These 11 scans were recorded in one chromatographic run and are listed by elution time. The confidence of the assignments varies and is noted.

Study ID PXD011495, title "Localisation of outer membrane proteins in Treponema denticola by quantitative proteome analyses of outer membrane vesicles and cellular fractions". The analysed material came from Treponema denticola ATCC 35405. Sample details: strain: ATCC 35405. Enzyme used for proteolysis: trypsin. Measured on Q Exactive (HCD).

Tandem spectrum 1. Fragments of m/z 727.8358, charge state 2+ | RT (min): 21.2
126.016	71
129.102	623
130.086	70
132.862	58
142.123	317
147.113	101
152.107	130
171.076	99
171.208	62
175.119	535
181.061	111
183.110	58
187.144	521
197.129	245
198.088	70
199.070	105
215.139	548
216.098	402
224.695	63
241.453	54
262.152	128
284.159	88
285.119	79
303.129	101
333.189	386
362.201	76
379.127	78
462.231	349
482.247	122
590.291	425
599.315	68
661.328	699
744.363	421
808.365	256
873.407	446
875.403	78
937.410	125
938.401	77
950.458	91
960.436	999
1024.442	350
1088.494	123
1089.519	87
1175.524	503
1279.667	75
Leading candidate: LTSQSEM(+15.99)AQEASR with an M+1 precursor (confidence 0.99)
Monoisotopic mass: 1452.6515 Da | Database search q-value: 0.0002
Labelled peaks: 960.436 is y9-64, 661.328 is y6, 215.139 is b2, 175.119 is y1, 187.144 is a2, 1175.524 is y11-64, 873.407 is y8-64, 590.291 is y5, 744.363 is y7-64, 216.098 is SQ internal, 333.189 is y3, 1024.442 is y9, 462.231 is y4, 808.365 is y7, 197.129 is b2-18, 262.152 is y2, 937.410 is y8, 1088.494 is y10-64, 303.129 is SQS internal, 284.159 is b3-18, 285.119 is SQS-18 internal, 198.088 is SQ-18 internal

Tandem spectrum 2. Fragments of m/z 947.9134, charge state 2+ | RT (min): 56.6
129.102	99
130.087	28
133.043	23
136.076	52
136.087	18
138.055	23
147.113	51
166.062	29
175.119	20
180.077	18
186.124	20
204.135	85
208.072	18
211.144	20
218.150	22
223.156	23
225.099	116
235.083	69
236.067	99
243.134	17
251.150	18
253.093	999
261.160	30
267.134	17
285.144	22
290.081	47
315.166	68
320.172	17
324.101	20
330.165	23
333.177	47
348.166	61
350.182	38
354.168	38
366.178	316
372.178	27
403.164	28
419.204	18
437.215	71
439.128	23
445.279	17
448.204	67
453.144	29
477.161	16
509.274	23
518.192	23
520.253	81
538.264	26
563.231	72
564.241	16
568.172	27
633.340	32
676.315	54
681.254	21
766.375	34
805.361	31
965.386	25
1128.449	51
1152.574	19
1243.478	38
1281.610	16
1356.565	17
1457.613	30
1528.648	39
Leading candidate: DHIATIDYC(+57.02)ELDDEGK with an M+1 precursor (confidence 0.99)
Monoisotopic mass: 1892.8098 Da | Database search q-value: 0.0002
Labelled peaks: 253.093 is b2, 366.178 is b3, 225.099 is a2, 129.102 is y1-18, 204.135 is y2, 520.253 is b5-18, 563.231 is y5, 437.215 is b4, 235.083 is b2-18, 315.166 is y3-18, 448.204 is y4, 348.166 is b3-18, 676.315 is y6, 136.076 is immonium Y, 147.113 is y1, 1128.449 is y9, 333.177 is y3, 290.081 is C(+57.02)E internal, 1528.648 is y13, 1243.478 is y10, 766.375 is b7, 633.340 is b6-18, 805.361 is y7, 1457.613 is y12, 453.144 is YC(+57.02)E internal, 403.164 is C(+57.02)EL internal, 130.087 is y1-17, 568.172 is DYC(+57.02)E internal, 538.264 is b5, 965.386 is y8, 439.128 is DYC(+57.02) internal, 518.192 is C(+57.02)ELD internal, 133.043 is immonium C(cam), 223.156 is HI-28 internal, 330.165 is TID internal, 186.124 is y2-18, 324.101 is YC(+57.02) internal, 419.204 is b4-18, 251.150 is HI internal, 243.134 is EL internal, 1356.565 is y11

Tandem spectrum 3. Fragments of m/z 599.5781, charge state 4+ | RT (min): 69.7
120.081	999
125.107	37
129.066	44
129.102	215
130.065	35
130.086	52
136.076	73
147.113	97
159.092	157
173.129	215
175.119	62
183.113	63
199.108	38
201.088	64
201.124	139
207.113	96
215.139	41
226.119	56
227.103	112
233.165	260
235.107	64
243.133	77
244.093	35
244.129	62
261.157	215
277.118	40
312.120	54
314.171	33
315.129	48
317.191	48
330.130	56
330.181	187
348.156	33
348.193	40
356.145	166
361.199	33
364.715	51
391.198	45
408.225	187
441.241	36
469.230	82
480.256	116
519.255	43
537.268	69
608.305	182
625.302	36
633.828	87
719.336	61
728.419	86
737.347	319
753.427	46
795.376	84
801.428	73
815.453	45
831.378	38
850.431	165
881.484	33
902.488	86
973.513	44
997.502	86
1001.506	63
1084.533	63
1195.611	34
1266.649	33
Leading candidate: KRPELEQAGADAIISSPEEILK with an M+1 precursor (confidence 0.90)
Monoisotopic mass: 2393.2802 Da | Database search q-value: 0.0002
Labelled peaks: 129.102 is y1-18, 408.225 is y7^2, 147.113 is y1, 633.828 is b12^2, 728.419 is y6, 902.488 is y8, 130.086 is y1-17, 364.715 is y6^2, 753.427 is b6, 815.453 is y7, 441.241 is b7^2, 1195.611 is b11, 881.484 is b7, 1266.649 is b12

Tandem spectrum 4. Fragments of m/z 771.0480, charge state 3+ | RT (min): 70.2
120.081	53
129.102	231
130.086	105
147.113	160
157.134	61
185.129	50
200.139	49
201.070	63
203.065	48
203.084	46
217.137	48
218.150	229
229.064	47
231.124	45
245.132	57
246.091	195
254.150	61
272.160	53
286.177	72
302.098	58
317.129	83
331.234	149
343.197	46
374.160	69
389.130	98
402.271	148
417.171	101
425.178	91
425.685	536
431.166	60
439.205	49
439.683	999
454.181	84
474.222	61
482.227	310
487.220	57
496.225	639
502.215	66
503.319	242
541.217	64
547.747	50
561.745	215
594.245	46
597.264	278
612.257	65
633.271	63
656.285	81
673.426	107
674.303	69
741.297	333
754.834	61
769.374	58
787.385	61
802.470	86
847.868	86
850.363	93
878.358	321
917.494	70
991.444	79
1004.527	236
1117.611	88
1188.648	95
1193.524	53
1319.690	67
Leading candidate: MNAHSAEHLMAISDEGITALAK with an M+1 precursor (confidence 0.99)
Monoisotopic mass: 2309.1144 Da | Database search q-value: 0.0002
Labelled peaks: 439.683 is b8^2, 496.225 is b9^2, 741.297 is b7, 878.358 is b8, 597.264 is b11^2, 503.319 is y5, 1004.527 is y10, 129.102 is y1-18, 218.150 is y2, 561.745 is b10^2, 246.091 is b2, 147.113 is y1, 331.234 is y3, 402.271 is y4, 673.426 is y7, 130.086 is y1-17, 389.130 is SDEG internal, 1188.648 is y12, 850.363 is a8, 425.178 is HSAE internal, 1117.611 is y11, 847.868 is b16^2, 802.470 is y8, 317.129 is b3, 991.444 is b9, 286.177 is ITA internal, 917.494 is y9, 1319.690 is y13, 612.257 is b6, 541.217 is b5, 754.834 is b14^2, 157.134 is AI-28 internal, 254.150 is AIS-18 internal, 431.166 is b8-17^2, 302.098 is DEG internal, 487.220 is b9-18^2, 245.132 is LM internal, 272.160 is AIS internal, 1193.524 is b11, 185.129 is AI internal, 200.139 is y2-18, 203.065 is SD internal, 217.137 is LM-28 internal, 229.064 is b2-17, 594.245 is b6-18, 203.084 is MA internal, 343.197 is GITA internal

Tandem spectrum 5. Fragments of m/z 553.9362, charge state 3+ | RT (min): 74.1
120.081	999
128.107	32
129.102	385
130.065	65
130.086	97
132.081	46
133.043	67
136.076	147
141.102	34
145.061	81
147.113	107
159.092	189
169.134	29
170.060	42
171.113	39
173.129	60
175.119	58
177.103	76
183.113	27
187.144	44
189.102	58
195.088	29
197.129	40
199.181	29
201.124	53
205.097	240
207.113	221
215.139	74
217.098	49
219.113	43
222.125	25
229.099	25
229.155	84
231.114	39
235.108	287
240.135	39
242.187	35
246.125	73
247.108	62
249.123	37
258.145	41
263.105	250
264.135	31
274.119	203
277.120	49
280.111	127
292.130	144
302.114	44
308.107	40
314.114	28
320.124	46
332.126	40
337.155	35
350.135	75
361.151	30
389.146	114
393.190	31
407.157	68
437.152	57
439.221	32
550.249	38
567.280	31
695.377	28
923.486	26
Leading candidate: C(+57.02)FELWDLKQYEK with an M+1 precursor (confidence 0.95)
Monoisotopic mass: 1657.7810 Da | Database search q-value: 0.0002
Labelled peaks: 120.081 is immonium F, 129.102 is y1-18, 159.092 is immonium W, 136.076 is immonium Y, 280.111 is a2, 147.113 is y1, 130.086 is y1-17, 133.043 is a1, 437.152 is b3, 258.145 is y2-18, 308.107 is b2, 550.249 is y4-17, 439.221 is y3, 567.280 is y4, 695.377 is y5, 923.486 is y7

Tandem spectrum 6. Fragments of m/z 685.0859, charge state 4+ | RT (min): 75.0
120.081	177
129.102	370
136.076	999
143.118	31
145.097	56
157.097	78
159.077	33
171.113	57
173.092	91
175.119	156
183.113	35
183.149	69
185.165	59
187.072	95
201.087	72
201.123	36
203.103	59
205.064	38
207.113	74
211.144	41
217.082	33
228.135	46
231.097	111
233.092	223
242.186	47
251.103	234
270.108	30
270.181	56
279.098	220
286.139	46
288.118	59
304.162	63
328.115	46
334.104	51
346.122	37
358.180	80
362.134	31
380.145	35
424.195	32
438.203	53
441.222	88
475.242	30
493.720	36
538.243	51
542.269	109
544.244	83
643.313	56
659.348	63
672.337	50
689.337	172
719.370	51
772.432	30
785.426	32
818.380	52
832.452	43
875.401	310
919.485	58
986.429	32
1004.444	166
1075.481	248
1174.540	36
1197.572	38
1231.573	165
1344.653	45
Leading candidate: YDTELKPIM(+15.99)GEVIGVAEGEFTHER with an M+1 precursor (confidence 0.98)
Monoisotopic mass: 2735.3112 Da | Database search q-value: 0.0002
Labelled peaks: 136.076 is immonium Y, 129.102 is GV-28 internal, 875.401 is y7, 1075.481 is y9, 251.103 is a2, 279.098 is b2, 120.081 is immonium F, 689.337 is y5, 1004.444 is y8, 1231.573 is y11, 175.119 is y1, 231.097 is TE internal, 542.269 is y4, 187.072 is GE internal, 173.092 is AE-28 internal, 441.222 is y3, 544.244 is PIM(+15.99)GE internal, 358.180 is PIM(+15.99) internal, 157.097 is GV internal, 201.087 is AE internal, 183.149 is PI-28 internal, 304.162 is y2, 203.103 is TE-28 internal, 171.113 is IG internal, 270.181 is VIG internal, 643.313 is PIM(+15.99)GEV internal, 438.203 is y7^2, 818.380 is y6, 538.243 is y9^2, 334.104 is M(+15.99)GE internal, 242.186 is LK internal, 228.135 is GVA internal, 286.139 is GEV internal, 328.115 is DTE-18 internal, 1344.653 is y12, 211.144 is PI internal, 205.064 is M(+15.99)G internal, 346.122 is DTE internal, 1174.540 is y10, 493.720 is y8-18^2, 380.145 is b3, 159.077 is GE-28 internal, 217.082 is DT internal, 986.429 is y8-18, 424.195 is y3-17, 362.134 is b3-18, 143.118 is IG-28 internal

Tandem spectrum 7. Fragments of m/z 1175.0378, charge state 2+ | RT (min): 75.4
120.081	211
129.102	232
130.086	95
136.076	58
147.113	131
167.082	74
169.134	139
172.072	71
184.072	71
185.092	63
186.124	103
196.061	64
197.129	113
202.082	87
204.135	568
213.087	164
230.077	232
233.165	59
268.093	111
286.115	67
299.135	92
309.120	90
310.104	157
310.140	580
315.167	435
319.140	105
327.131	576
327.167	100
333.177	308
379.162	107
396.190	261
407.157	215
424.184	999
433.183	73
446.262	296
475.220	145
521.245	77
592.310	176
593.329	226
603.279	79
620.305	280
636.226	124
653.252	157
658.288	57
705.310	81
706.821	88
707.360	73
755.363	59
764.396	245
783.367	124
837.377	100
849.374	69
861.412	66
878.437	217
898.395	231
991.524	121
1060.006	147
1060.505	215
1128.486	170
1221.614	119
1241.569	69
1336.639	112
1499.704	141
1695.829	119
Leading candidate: NDPPDNPVYDTELNGNFLEGK with an M+1 precursor (confidence 0.99)
Monoisotopic mass: 2347.0604 Da | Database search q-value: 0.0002
Labelled peaks: 424.184 is b4, 310.140 is DPP internal, 327.131 is b3, 204.135 is y2, 315.167 is y3-18, 333.177 is y3, 446.262 is y4, 620.305 is PPDNPV internal, 396.190 is a4, 764.396 is y7, 230.077 is b2, 129.102 is y1-18, 593.329 is y5, 878.437 is y8, 1060.505 is y19^2 13C, 407.157 is b4-17, 120.081 is immonium F, 213.087 is DP internal, 310.104 is b3-17, 653.252 is b6, 1060.006 is y19^2, 475.220 is PVYD internal, 1499.704 is y13, 169.134 is PV-28 internal, 147.113 is y1, 636.226 is b6-17, 991.524 is y9, 1695.829 is y15, 1221.614 is y11, 197.129 is PV internal, 1336.639 is y12, 319.140 is GNF internal, 186.124 is y2-18, 130.086 is y1-17, 299.135 is a3, 309.120 is b3-18, 202.082 is a2, 705.310 is PVYDTE internal, 433.183 is NGNF internal, 172.072 is NG internal, 849.374 is b8, 286.115 is NGN internal, 861.412 is y8-17, 185.092 is DP-28 internal, 136.076 is immonium Y

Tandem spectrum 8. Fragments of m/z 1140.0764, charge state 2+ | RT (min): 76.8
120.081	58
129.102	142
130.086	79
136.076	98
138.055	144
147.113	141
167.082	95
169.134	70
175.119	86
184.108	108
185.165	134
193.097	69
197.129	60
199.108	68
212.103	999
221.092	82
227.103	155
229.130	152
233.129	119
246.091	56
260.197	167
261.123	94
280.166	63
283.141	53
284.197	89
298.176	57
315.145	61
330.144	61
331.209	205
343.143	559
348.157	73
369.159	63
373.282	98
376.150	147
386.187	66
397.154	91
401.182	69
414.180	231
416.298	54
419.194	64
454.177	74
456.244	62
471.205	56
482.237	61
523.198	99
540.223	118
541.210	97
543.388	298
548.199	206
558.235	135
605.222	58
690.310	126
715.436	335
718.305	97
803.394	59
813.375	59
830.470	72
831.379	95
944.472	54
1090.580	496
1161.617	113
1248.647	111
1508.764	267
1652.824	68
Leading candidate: LVPNMAGSPYSAPYDGDGLLLK with an M+1 precursor (confidence 0.98)
Monoisotopic mass: 2277.1351 Da | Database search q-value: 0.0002
Labelled peaks: 343.143 is PNM internal, 1090.580 is y10, 715.436 is y7, 543.388 is y5, 1508.764 is y14, 414.180 is PNMA internal, 548.199 is PYDGD internal, 260.197 is y2, 376.150 is PYD internal, 129.102 is y1-18, 147.113 is y1, 558.235 is PNMAGS internal, 185.165 is a2, 1161.617 is y11, 1248.647 is y12, 136.076 is immonium Y, 373.282 is y3, 284.197 is GLL internal, 130.086 is y1-17, 348.157 is SPY internal, 830.470 is y8, 1652.824 is y16, 419.194 is PYSA internal, 330.144 is SPY-18 internal, 605.222 is PYDGDG internal, 471.205 is PNMAG internal

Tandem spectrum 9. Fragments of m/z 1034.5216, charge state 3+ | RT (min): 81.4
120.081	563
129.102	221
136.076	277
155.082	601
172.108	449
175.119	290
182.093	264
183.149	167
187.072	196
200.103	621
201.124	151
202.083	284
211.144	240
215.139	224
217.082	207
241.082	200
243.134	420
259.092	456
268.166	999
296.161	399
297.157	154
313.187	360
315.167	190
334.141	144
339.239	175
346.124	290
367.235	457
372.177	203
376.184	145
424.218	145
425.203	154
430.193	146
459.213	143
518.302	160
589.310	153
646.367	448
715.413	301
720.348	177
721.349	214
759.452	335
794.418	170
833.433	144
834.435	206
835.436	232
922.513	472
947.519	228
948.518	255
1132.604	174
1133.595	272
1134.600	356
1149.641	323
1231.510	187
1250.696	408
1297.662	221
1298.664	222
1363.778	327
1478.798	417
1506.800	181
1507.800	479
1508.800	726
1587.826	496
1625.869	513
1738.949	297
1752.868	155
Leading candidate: QAIEEFGESEELLFDLTNLYIQTNRK with an M+1 precursor (confidence 0.90)
Monoisotopic mass: 3099.5401 Da | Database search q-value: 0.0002
Labelled peaks: 200.103 is b2, 120.081 is immonium F, 1625.869 is y13, 922.513 is y7, 172.108 is a2, 646.367 is y5, 1478.798 is y12, 1250.696 is y10, 296.161 is b3-17, 313.187 is b3, 759.452 is y6, 1363.778 is y11, 1149.641 is y9, 1738.949 is y14, 346.124 is ESE internal, 136.076 is immonium Y, 182.093 is b2-18, 129.102 is y1-18, 372.177 is IEE internal, 1231.510 is b11-18, 1132.604 is y9-17, 518.302 is y4, 425.203 is b4-17, 424.218 is b4-18, 334.141 is EFG internal, 459.213 is SEEL internal

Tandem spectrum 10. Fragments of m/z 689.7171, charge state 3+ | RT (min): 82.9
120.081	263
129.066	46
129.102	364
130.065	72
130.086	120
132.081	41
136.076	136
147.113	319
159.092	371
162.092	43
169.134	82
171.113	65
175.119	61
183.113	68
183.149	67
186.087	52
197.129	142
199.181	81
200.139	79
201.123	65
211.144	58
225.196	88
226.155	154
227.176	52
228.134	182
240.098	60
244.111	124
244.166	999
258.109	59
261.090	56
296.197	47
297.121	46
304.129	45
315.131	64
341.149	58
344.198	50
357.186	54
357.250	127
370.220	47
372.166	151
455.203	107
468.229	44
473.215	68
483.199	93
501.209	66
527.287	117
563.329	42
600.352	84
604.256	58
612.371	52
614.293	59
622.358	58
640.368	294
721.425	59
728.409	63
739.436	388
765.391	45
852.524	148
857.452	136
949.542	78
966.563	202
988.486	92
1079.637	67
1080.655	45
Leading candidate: no reliable match

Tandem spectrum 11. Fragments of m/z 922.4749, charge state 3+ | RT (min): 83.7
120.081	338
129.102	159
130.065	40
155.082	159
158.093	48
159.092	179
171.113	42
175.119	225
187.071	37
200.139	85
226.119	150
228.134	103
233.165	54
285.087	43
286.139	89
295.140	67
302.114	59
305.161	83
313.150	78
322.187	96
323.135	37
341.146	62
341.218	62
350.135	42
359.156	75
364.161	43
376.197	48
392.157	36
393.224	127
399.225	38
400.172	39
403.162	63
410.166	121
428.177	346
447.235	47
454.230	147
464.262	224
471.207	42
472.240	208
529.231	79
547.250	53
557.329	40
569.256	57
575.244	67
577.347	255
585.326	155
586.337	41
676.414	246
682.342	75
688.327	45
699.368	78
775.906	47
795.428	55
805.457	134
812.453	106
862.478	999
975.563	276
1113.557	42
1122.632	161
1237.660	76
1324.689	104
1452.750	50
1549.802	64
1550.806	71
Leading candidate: DDKLINIWDTPGASDFIGEVIAAFR with an M+2 precursor (confidence 0.99)
Monoisotopic mass: 2762.3915 Da | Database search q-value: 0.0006
Labelled peaks: 862.478 is y8, 428.177 is PGASD internal, 120.081 is immonium F, 975.563 is y9, 577.347 is y5, 676.414 is y6, 175.119 is y1, 464.262 is y4, 472.240 is b4, 159.092 is immonium W, 1122.632 is y10, 155.082 is PG internal, 585.326 is b5, 226.119 is PGA internal, 454.230 is b4-18, 805.457 is y7, 393.224 is y3, 812.453 is b7, 1324.689 is y12, 228.134 is IN internal, 322.187 is y2, 286.139 is GEV internal, 200.139 is IN-28 internal, 305.161 is y2-17, 313.150 is PGAS internal, 699.368 is b6, 1237.660 is y11, 359.156 is b3, 682.342 is b6-17, 1550.806 is y15 13C, 575.244 is PGASDF internal, 1549.802 is y15, 403.162 is WDT internal, 341.218 is LIN internal, 341.146 is b3-18, 302.114 is WD internal, 795.428 is b7-17, 1452.750 is y14, 158.093 is y1-17, 376.197 is y3-17, 447.235 is y4-17, 1113.557 is b9, 350.135 is SDF internal, 171.113 is IG internal, 557.329 is a5, 399.225 is IGEV internal, 187.071 is GE internal